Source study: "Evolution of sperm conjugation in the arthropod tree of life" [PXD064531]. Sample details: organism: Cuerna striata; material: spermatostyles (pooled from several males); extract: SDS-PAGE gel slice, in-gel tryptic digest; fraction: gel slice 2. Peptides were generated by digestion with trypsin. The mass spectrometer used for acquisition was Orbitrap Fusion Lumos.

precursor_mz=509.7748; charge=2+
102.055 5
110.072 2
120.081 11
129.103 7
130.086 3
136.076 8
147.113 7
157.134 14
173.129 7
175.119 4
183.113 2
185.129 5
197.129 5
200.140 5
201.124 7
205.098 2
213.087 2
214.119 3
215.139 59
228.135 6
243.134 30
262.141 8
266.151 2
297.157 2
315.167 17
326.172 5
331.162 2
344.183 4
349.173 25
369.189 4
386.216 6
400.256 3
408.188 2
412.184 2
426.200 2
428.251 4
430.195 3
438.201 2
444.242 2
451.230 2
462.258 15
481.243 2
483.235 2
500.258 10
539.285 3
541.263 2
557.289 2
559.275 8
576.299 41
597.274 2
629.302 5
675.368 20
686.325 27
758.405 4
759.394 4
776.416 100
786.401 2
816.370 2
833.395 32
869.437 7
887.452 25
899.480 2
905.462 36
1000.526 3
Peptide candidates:
  LETVNLSDK	99%
PTMs: none
Explained intensity: 73%
Order not shown by the fragments: none
Marked peaks:
- y1, 147.113
- y2, 262.141
- y3, 349.173
- y4, 462.258
- y5, 576.299
- y6, 675.368
- y7, 776.416
- y8, 905.462
- b2, 243.134
- b3, 344.183
- b5, 557.289
- y1-18, 129.103
- y1-17, 130.086
- y3-18, 331.162
- y4-18, 444.242
- y5-17, 559.275
- y7-18, 758.405
- y7-17, 759.394
- y8-18, 887.452
- b3-18, 326.172
- b5-18, 539.285
- a2, 215.139
- int TV-28, 173.129
- int TV-18, 183.113
- int NL-28, 200.140
- int TV, 201.124
- int VN, 214.119
- int NL, 228.135
- int TVN-18, 297.157
- int TVN, 315.167
- int TVNL, 428.251
- int NLSD, 430.195
- Imm-E, 102.055